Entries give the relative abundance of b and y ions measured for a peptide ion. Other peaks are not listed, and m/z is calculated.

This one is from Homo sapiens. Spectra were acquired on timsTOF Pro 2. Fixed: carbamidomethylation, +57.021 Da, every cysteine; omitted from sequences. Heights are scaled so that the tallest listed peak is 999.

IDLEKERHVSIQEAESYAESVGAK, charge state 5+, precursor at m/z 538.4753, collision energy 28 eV
461.2718	514	y5
560.8091	805	b9^2
590.3144	462	y6
604.3251	662	b10^2
620.7882	611	y12^2
661.3515	999	y7
724.8964	445	b12^2
789.4177	554	b13^2
824.4149	371	y8
824.9363	451	b14^2
889.4576	691	b15^2
911.4469	154	y9
932.9736	405	b16^2
1014.5052	325	b17^2
1040.4895	422	y10
1120.6110	411	b9
1320.7271	428	b11
1648.8654	51	b14

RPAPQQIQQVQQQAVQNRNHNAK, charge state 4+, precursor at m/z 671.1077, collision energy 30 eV
332.1928	719	y3
339.6877	903	b6^2
460.2591	662	b8^2
524.2883	999	b9^2
550.3096	458	b5
573.8226	967	b10^2
576.3051	541	y10^2
678.3682	64	b6
704.3636	878	y12^2
768.3929	770	y13^2
791.4523	496	b7
817.9271	681	y14^2
881.9564	604	y15^2
919.5108	623	b8

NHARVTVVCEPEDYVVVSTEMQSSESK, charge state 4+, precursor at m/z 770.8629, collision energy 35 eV
439.2538	496	b8^2
450.2195	236	y4
537.2515	288	y5
578.3157	159	b5
583.7904	199	b10^2
606.7743	282	y11^2
632.3168	595	b11^2
656.3085	224	y12^2
665.3101	175	y6
696.8381	319	b12^2
754.3516	797	b13^2
778.4318	270	b7
796.3505	279	y7
835.8832	297	b14^2
877.5002	264	b8
885.4174	999	b15^2
909.4091	190	y16^2
925.3931	310	y8
934.9516	405	b16^2
957.9355	343	y17^2
984.4858	181	b17^2
1026.4408	144	y9
1028.0018	215	b18^2
1113.4729	331	y10
1143.0470	386	b20^2
1166.5735	242	b10
1208.5673	257	b21^2
1212.5413	178	y11
1311.6096	107	y12
1392.6688	95	b12
1507.6958	101	b13

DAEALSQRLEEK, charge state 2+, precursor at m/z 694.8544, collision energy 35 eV
276.1554	284	y2
316.1139	999	b3
387.1510	675	b4
405.1980	409	y3
500.2351	400	b5
518.2820	453	y4
587.2672	404	b6
674.3832	471	y5
802.4418	351	y6
871.4268	271	b8
889.4738	830	y7
984.5109	417	b9
1002.5579	480	y8
1073.5950	422	y9
1113.5535	293	b10
1202.6376	111	y10
1242.5961	453	b11

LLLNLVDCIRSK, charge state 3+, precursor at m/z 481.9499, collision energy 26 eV
332.1840	489	y5^2
390.2459	369	y3
439.2317	337	y7^2
495.7737	532	y8^2
503.3300	210	y4
552.7952	333	y9^2
609.3372	999	y10^2
663.3607	253	y5
665.8792	640	y11^2
778.3876	250	y6
877.4560	778	y7
990.5401	232	y8
1104.5830	224	y9
1217.6671	130	y10

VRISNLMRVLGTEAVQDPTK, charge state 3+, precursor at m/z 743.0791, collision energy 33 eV
345.2133	961	y3
460.2402	476	y4
588.2988	533	y5
735.4165	999	b13^2
758.4043	438	y7
829.4507	961	y15^2
942.0120	599	b17^2
1045.5160	685	y10